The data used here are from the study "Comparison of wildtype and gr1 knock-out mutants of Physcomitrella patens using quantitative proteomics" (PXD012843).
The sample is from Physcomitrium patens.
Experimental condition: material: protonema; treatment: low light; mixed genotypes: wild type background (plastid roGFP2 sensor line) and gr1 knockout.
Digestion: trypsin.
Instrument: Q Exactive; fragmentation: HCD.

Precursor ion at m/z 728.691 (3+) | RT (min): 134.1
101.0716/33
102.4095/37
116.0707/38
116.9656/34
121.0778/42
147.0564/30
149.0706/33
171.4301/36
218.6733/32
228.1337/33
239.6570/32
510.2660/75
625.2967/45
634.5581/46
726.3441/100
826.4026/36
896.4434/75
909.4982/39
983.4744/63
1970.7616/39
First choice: KLEEWASAQSASGITDFTSR [90%]
Calculated monoisotopic mass: 2183.0495 Da; Backbone bonds with an ion: 5 of 19; Measured neutral mass: 2183.051 Da; Residues the ladder does not order: K1-A11, G13-I14, F17-R20
Ions assigned: 101.07 imm. Q, 510.27 y4, 625.30 y5, 726.34 y6, 826.40 b7-H2O, 896.44 y8, 983.47 y9